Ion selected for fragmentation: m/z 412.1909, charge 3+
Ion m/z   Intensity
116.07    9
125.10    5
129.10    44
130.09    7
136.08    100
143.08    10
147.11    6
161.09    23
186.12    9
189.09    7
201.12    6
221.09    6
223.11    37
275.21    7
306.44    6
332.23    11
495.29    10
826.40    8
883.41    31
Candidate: TSYGDDTYGKK (99%)
PTMs: none
Formula: C53H79N13O21
Calculated monoisotopic mass: 1233.5513 Da
Mass error: -0.4 ppm
Backbone bonds with an ion: 7 of 10
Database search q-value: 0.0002
Measured neutral mass: 1233.551 Da
What each peak is: 136.08 Imm-Y; 129.10 y1-H2O; 883.41 y8; 161.09 a2; 332.23 y3; 495.29 y4; 186.12 int(GK); 826.40 y7; 189.09 b2; 275.21 y2; 130.09 y1-NH3; 221.09 int(YG); 147.11 y1

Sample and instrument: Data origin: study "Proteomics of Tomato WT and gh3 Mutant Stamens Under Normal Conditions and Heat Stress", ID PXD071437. organism=Solanum lycopersicum. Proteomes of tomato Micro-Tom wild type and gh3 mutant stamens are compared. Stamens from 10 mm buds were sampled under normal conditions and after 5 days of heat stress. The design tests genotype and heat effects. The sample: strain: Micro-Tom; material: stamens from 10 mm floral buds. The protease here was trypsin. Data were collected on Q Exactive.